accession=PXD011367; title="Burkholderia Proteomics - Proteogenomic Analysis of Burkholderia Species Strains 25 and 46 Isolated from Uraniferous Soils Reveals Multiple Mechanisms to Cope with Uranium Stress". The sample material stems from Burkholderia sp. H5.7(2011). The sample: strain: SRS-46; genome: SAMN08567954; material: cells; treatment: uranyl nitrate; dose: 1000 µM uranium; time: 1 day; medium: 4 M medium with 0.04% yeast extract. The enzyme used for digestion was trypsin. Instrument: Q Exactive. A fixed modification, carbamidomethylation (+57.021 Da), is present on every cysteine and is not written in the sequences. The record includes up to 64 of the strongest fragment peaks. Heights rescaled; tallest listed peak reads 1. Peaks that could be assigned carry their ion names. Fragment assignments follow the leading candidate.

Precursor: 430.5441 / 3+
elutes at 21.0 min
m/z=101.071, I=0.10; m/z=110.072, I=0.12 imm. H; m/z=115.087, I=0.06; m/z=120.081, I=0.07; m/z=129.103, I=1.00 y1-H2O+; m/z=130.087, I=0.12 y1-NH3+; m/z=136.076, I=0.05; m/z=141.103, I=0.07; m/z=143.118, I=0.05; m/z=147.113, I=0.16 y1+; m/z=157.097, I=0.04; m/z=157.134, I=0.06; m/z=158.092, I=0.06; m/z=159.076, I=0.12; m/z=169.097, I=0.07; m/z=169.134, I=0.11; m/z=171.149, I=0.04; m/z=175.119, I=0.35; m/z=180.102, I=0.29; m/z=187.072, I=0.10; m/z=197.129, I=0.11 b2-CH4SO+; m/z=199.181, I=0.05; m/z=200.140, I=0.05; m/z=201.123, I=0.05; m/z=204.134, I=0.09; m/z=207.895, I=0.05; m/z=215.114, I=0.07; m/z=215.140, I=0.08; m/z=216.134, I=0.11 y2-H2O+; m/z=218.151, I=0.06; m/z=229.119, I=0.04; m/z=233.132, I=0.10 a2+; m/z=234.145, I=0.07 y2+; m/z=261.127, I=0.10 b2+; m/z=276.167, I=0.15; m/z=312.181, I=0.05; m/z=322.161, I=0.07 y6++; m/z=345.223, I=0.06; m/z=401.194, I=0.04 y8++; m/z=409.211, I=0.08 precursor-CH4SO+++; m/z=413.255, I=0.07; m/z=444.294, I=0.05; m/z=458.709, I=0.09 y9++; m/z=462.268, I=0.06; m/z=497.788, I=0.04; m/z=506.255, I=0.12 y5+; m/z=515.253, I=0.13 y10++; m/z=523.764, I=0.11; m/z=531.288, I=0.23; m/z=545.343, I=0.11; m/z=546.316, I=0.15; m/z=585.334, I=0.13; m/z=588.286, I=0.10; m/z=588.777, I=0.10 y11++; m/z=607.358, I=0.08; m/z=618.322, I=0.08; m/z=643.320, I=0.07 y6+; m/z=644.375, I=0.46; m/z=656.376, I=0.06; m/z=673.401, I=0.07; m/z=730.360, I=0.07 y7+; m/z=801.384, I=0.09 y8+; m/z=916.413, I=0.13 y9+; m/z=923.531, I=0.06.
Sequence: LM(ox)IDASHANSSK - high
Modified residues: oxidation on M2
Molecular formula: C52H88N16O20S
Calculated monoisotopic mass: 1288.6082 Da
Precursor error: +1.8 ppm
Matched intensity: 40%
Observed mass: 1288.610 Da
Stretches of unproven order: A8-S10